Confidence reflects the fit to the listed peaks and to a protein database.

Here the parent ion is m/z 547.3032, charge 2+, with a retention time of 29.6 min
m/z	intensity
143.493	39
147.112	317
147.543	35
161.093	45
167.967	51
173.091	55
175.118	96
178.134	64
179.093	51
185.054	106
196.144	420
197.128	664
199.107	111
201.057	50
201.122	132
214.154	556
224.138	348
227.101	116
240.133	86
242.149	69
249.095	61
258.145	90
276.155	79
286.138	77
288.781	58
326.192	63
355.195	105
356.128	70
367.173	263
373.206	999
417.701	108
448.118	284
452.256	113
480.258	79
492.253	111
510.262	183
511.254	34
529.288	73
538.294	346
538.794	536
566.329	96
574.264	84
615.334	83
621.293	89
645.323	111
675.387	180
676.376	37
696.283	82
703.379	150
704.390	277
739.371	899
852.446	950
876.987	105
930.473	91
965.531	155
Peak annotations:
147.112: y1 +K
276.155: y2 +E
373.206: y3 +P
510.262: y4 +H
739.371: y6 +TQ
852.446: y7 +L
965.531: y8 +L
242.149: b2 +QL
258.145: y2-H2O
355.195: y3-H2O
492.253: y4-H2O
621.293: y5-NH3
224.138: b2-H2O
566.329: b5-H2O
703.379: b6-H2O
930.473: b8-NH3
214.154: a2
538.294: precursor-H2O 2+
538.794: precursor-NH3 2+
199.107: int(PE-CO)
227.101: int(PE)
367.173: int(TQH)
Call: QLLTQHPEK
Reliability: 99%
Modified residues: none
Monoisotopic mass: 1092.5928 Da
Share of listed intensity explained: 63%
Bond coverage: 7 of 8
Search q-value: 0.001
Source protein: Alpha,alpha-trehalose-phosphate synthase [UDP-forming] 5 (TPS5, O23617)
Protein positions: 358-366
Specificity: one end was not made by the enzyme
Order not fixed by the main ion series: T4-Q5

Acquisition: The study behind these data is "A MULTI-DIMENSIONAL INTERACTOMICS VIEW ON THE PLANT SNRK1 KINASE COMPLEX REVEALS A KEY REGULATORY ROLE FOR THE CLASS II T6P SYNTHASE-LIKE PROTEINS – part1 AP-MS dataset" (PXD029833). Material from Arabidopsis thaliana was analysed. The protein sample was treated with trypsin for digestion.